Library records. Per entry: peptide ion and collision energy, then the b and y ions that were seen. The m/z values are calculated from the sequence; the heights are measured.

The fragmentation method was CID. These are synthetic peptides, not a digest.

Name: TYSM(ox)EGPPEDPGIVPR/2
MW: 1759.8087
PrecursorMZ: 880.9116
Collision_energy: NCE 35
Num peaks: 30
265.118 1 b2
272.172 14 y2
371.240 24 y3
484.324 1 y4
490.264 1 y9^2+
499.186 3 b4
538.790 4 y10^2+
541.346 1 y5
567.301 1 y11^2+
628.228 9 b5
631.822 2 y12^2+
638.398 100 y6
685.250 10 b6
705.340 5 y13^2+
748.856 28 y14^2+
753.425 18 y7
782.303 1 b7
979.521 6 y9
1008.398 11 b9
1076.573 65 y10
1123.425 63 b10
1133.595 38 y11
1220.478 1 b11
1262.638 10 y12
1277.499 1 b12
1390.583 37 b13
1409.673 1 y13
1489.651 42 b14
1496.705 1 y14
1586.704 2 b15

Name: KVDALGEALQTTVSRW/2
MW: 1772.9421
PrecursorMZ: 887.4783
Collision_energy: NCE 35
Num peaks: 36
343.198 9 b3
361.198 4 y2
414.235 3 b4
448.230 18 y3
449.256 2 b9^2+
527.319 15 b5
547.299 11 y4
584.340 4 b6
614.333 1 b12^2+
624.323 1 y11^2+
648.346 19 y5
663.867 1 b13^2+
680.865 1 y12^2+
707.383 1 b14^2+
713.383 20 b7
749.394 34 y6
773.897 1 y14^2+
784.420 18 b8
785.433 59 b15^2+
823.431 2 y15^2+
877.453 31 y7
897.504 11 b9
990.537 41 y8
1025.563 16 b10
1061.574 51 y9
1126.610 9 b11
1190.616 22 y10
1227.658 9 b12
1247.638 100 y11
1326.726 13 b13
1360.722 22 y12
1413.758 4 b14
1431.759 27 y13
1546.786 21 y14
1569.859 1 b15
1645.854 6 y15

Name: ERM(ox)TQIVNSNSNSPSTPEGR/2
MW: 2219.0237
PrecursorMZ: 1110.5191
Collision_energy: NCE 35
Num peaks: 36
458.236 65 y4
516.241 8 y10^2+
534.234 5 b4
559.283 21 y5
573.263 13 y11^2+
595.285 13 b10^2+
646.315 16 y6
662.293 20 b5
673.800 4 y13^2+
695.823 7 b12^2+
723.334 8 y14^2+
743.368 49 y7
775.377 3 b6
830.400 100 y8
831.381 62 b15^2+
843.906 25 y16^2+
874.445 8 b7
894.430 11 y17^2+
930.431 7 b17^2+
944.443 59 y9
988.488 17 b8
994.953 9 b18^2+
1023.463 2 b19^2+
1031.475 23 y10
1075.520 71 b9
1145.518 16 y11
1189.563 18 b10
1232.550 23 y12
1276.595 9 b11
1346.593 31 y13
1390.638 11 b12
1445.661 25 y14
1477.670 29 b13
1558.746 24 y15
1574.723 5 b14
1988.898 33 b18

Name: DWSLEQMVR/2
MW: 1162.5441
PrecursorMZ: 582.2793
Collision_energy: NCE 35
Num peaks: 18
175.119 6 y1
267.147 1 y4^2+
274.187 28 y2
302.114 34 b2
388.210 1 y6^2+
389.146 10 b3
405.228 11 y3
431.726 2 y7^2+
502.230 5 b4
524.766 5 y8^2+
533.286 20 y4
631.272 11 b5
662.329 41 y5
759.331 6 b6
775.413 23 y6
862.445 100 y7
890.371 13 b7
989.440 21 b8

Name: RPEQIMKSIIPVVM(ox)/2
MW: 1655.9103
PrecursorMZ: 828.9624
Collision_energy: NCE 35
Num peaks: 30
254.161 1 b2
265.122 6 y2
364.190 1 y3
383.204 2 b3
442.245 2 b7^2+
461.243 39 y4
511.262 4 b4
517.293 2 y9^2+
542.303 2 b9^2+
574.327 6 y5
624.346 8 b5
647.371 2 b11^2+
687.411 4 y6
696.905 19 b12^2+
702.385 1 y12^2+
746.439 42 b13^2+
755.387 18 b6
774.443 7 y7
883.482 8 b7
902.538 2 y8
970.514 1 b8
1033.578 2 y9
1083.598 12 b9
1196.682 100 b10
1274.721 2 y11
1293.735 1 b11
1392.803 4 b12
1403.764 2 y12
1491.872 1 b13
1500.816 1 y13

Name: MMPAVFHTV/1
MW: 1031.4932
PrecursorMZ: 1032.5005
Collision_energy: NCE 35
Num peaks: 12
356.193 8 y3
360.141 1 b3
431.178 1 b4
503.261 10 y4
530.247 3 b5
602.330 7 y5
673.367 2 y6
677.315 8 b6
770.420 51 y7
814.374 53 b7
901.460 2 y8
915.422 100 b8

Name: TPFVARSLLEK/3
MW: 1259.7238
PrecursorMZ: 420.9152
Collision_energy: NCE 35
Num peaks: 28
147.113 2 y1
195.123 1 y3^2+
199.108 7 b2
276.155 1 y2
295.181 1 y5^2+
336.695 1 b6^2+
346.176 2 b3
373.232 1 y6^2+
380.211 1 b7^2+
389.239 1 y3
408.751 7 y7^2+
436.753 1 b8^2+
445.245 1 b4
458.285 11 y8^2+
493.295 2 b9^2+
502.324 1 y4
516.282 1 b5
531.819 100 y9^2+
557.816 6 b10^2+
580.345 30 y10^2+
589.356 1 y5
672.383 1 b6
745.457 1 y6
759.415 1 b7
816.494 1 y7
872.499 1 b8
915.562 1 y8
985.583 1 b9

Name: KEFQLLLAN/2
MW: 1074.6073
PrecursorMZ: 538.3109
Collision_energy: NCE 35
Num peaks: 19
204.098 25 y2
258.145 4 b2
267.140 1 b4^2+
317.182 37 y3
323.682 1 b5^2+
380.224 7 b6^2+
405.213 8 b3
430.266 25 y4
436.766 62 b7^2+
472.284 42 b8^2+
533.272 1 b4
543.350 2 y5
646.356 47 b5
671.409 4 y6
759.440 100 b6
818.477 4 y7
872.524 89 b7
943.561 81 b8
947.520 1 y8

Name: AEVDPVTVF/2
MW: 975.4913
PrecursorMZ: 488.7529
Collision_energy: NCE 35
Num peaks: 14
166.086 54 y1
201.087 23 b2
265.155 3 y2
300.155 15 b3
366.202 2 y3
415.182 77 b4
465.271 1 y4
512.235 1 b5
562.324 1 y5
611.304 3 b6
712.351 3 b7
776.419 100 y7
811.420 32 b8
905.461 1 y8

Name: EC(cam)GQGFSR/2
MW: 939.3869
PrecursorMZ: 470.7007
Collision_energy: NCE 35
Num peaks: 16
175.119 25 y1
262.151 100 y2
290.081 7 b2
297.653 3 y5^2+
326.164 4 y6^2+
347.102 5 b3
406.179 8 y7^2+
409.219 31 y3
466.241 79 y4
475.161 1 b4
532.182 6 b5
594.299 14 y5
651.321 45 y6
679.250 3 b6
766.282 4 b7
811.352 1 y7

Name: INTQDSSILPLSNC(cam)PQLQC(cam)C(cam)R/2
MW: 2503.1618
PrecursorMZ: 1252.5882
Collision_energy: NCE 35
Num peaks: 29
495.180 3 y3
623.239 2 y4
659.299 3 b6
718.316 4 y11^2+
736.323 5 y5
746.332 1 b7
823.384 2 y13^2+
859.416 3 b8
879.926 1 y14^2+
961.434 16 y7
972.500 9 b9
1069.552 2 b10
1088.501 4 y18^2+
1121.465 16 y8
1182.636 9 b11
1235.508 16 y9
1269.668 4 b12
1322.540 20 y10
1383.711 3 b13
1435.624 1 y11
1532.677 100 y12
1543.742 2 b14
1640.795 2 b15
1645.761 42 y13
1758.845 3 y14
1768.853 2 b16
1845.877 1 y15
1881.938 3 b17
1932.909 5 y16

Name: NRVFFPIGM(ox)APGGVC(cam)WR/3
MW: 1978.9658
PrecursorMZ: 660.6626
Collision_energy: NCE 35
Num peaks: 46
185.614 1 b3^2+
259.148 2 b4^2+
261.118 1 y3^2+
271.151 2 b2
339.163 1 y5^2+
361.198 5 y2
370.220 3 b3
381.208 8 b6^2+
416.200 78 y7^2+
451.719 11 y8^2+
466.261 5 b8^2+
517.288 16 b4
521.229 14 y3
525.236 12 y9^2+
539.779 19 b9^2+
553.747 18 y10^2+
575.297 100 b10^2+
610.289 12 y11^2+
620.297 11 y4
623.824 12 b11^2+
652.334 52 b12^2+
664.357 3 b5
677.319 8 y5
680.845 7 b13^2+
730.379 19 b14^2+
732.350 24 y13^2+
734.340 18 y6
761.409 8 b6
805.884 9 y14^2+
810.395 8 b15^2+
831.393 94 y7
855.418 5 y15^2+
874.493 16 b7
902.430 10 y8
903.434 17 b16^2+
931.515 8 b8
933.469 11 y16^2+
1049.466 3 y9
1078.550 5 b9
1106.487 6 y10
1149.587 21 b10
1219.571 1 y11
1246.640 1 b11
1360.683 1 b13
1459.751 1 b14
1463.692 1 y13

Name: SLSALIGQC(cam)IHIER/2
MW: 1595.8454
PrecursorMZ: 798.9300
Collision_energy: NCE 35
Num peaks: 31
288.155 1 b3
304.162 6 y2
359.193 2 b4
417.246 8 y3
472.277 10 b5
478.243 1 y7^2+
506.753 3 y8^2+
554.305 26 y4
563.295 6 y9^2+
585.361 5 b6
619.837 7 y10^2+
642.382 1 b7
647.353 1 b12^2+
655.356 8 y11^2+
667.389 7 y5
698.872 23 y12^2+
711.874 1 b13^2+
755.414 1 y13^2+
770.441 5 b8
827.419 15 y6
930.471 3 b9
955.478 15 y7
1012.499 100 y8
1043.555 2 b10
1125.583 36 y9
1180.614 11 b11
1238.667 6 y10
1293.698 10 b12
1309.704 1 y11
1396.737 2 y12
1422.741 9 b13

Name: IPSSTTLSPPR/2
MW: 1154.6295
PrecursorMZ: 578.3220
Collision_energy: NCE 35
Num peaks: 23
175.119 1 y1
211.144 3 b2
272.172 1 y2
285.174 1 y5^2+
298.176 2 b3
369.224 26 y3
385.208 2 b4
386.222 1 y7^2+
456.257 23 y4
473.254 1 y9^2+
486.256 3 b5
521.780 100 y10^2+
569.341 43 y5
587.304 4 b6
670.388 12 y6
700.388 4 b7
771.436 8 y7
787.420 5 b8
858.468 7 y8
884.472 1 b9
945.500 22 y9
981.525 1 b10
1042.553 5 y10